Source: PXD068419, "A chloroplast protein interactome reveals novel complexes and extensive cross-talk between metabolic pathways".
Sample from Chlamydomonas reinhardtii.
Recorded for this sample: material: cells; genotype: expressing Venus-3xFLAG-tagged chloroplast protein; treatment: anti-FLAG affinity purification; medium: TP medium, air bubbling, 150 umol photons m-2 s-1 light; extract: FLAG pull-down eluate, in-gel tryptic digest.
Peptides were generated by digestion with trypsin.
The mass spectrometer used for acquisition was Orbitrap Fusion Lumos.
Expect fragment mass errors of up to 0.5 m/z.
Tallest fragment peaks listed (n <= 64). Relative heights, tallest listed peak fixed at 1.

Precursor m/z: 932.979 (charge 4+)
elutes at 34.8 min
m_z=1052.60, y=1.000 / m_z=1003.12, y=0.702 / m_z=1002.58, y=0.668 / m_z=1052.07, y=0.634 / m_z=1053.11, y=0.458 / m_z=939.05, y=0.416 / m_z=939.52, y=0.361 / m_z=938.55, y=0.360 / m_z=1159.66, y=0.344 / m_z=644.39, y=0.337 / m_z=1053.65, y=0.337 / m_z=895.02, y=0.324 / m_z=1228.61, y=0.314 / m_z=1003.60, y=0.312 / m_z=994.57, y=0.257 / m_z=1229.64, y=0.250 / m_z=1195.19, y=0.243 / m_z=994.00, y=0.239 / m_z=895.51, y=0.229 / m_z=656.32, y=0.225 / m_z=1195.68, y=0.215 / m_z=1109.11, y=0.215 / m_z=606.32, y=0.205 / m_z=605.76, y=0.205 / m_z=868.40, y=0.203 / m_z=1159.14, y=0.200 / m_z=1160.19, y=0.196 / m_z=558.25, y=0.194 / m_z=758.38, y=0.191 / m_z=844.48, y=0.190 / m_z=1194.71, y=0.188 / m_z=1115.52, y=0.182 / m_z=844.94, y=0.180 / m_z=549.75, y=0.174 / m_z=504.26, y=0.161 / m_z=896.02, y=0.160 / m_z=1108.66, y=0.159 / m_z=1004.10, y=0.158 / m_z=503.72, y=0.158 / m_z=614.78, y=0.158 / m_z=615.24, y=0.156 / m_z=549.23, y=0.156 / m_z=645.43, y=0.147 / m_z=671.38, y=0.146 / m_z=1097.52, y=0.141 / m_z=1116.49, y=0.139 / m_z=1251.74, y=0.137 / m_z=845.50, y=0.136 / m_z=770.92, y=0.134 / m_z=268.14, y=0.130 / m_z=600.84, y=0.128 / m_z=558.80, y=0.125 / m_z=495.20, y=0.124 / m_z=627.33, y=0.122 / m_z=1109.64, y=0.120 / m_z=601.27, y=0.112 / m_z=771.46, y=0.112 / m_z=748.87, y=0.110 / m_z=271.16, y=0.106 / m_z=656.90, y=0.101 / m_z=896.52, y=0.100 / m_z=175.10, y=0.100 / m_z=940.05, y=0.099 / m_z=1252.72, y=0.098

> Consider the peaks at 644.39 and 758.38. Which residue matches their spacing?
Here the gap is 113.99, a match for asparagine (N) with its residue mass of 114.04.

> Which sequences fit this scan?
{"NGVDRNPDC[Carbamidomethyl]SLLATLVQSTFTQGVQLRNPPQFR": 0.99}

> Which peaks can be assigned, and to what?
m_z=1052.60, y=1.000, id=? / m_z=1003.12, y=0.702, id=? / m_z=1002.58, y=0.668, id=y17(2+) / m_z=1052.07, y=0.634, id=y18(2+) / m_z=1053.11, y=0.458, id=? / m_z=939.05, y=0.416, id=? / m_z=939.52, y=0.361, id=? / m_z=938.55, y=0.360, id=y16(2+) / m_z=1159.66, y=0.344, id=? / m_z=644.39, y=0.337, id=y5 / m_z=1053.65, y=0.337, id=? / m_z=895.02, y=0.324, id=y15(2+) / m_z=1228.61, y=0.314, id=b11 / m_z=1003.60, y=0.312, id=? / m_z=994.57, y=0.257, id=? / m_z=1229.64, y=0.250, id=b11 iso1 / m_z=1195.19, y=0.243, id=? / m_z=994.00, y=0.239, id=? / m_z=895.51, y=0.229, id=? / m_z=656.32, y=0.225, id=b6 / m_z=1195.68, y=0.215, id=? / m_z=1109.11, y=0.215, id=? / m_z=606.32, y=0.205, id=? / m_z=605.76, y=0.205, id=? / m_z=868.40, y=0.203, id=b8 / m_z=1159.14, y=0.200, id=y20(2+) / m_z=1160.19, y=0.196, id=? / m_z=558.25, y=0.194, id=b10(2+) / m_z=758.38, y=0.191, id=y6 / m_z=844.48, y=0.190, id=y14(2+) / m_z=1194.71, y=0.188, id=y21(2+) / m_z=1115.52, y=0.182, id=b10 / m_z=844.94, y=0.180, id=? / m_z=549.75, y=0.174, id=? / m_z=504.26, y=0.161, id=? / m_z=896.02, y=0.160, id=? / m_z=1108.66, y=0.159, id=y19(2+) / m_z=1004.10, y=0.158, id=? / m_z=503.72, y=0.158, id=? / m_z=614.78, y=0.158, id=b11(2+) / m_z=615.24, y=0.156, id=? / m_z=549.23, y=0.156, id=? / m_z=645.43, y=0.147, id=y5 iso1 / m_z=671.38, y=0.146, id=b12(2+) / m_z=1097.52, y=0.141, id=b10-H2O / m_z=1116.49, y=0.139, id=b10 iso1 / m_z=1251.74, y=0.137, id=? / m_z=845.50, y=0.136, id=? / m_z=770.92, y=0.134, id=y13(2+) / m_z=268.14, y=0.130, id=? / m_z=600.84, y=0.128, id=? / m_z=558.80, y=0.125, id=? / m_z=495.20, y=0.124, id=? / m_z=627.33, y=0.122, id=y5-NH3 / m_z=1109.64, y=0.120, id=? / m_z=601.27, y=0.112, id=? / m_z=771.46, y=0.112, id=? / m_z=748.87, y=0.110, id=? / m_z=271.16, y=0.106, id=b3 / m_z=656.90, y=0.101, id=? / m_z=896.52, y=0.100, id=? / m_z=175.10, y=0.100, id=y1 / m_z=940.05, y=0.099, id=? / m_z=1252.72, y=0.098, id=?

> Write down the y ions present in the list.
y1, y5, y6, y13, y14, y15, y16, y17, y18, y19, y20 and y21.

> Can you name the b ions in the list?
b3, b6, b8, b10, b11 and b12.

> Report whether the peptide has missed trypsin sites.
The number of missed sites is 2: after R5 and R27.

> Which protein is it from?
Pherophorin domain-containing protein (CHLRE_06g258800v5, A0A2K3DMI5), residues 673 to 705 (other genes whose proteins hold it: 1).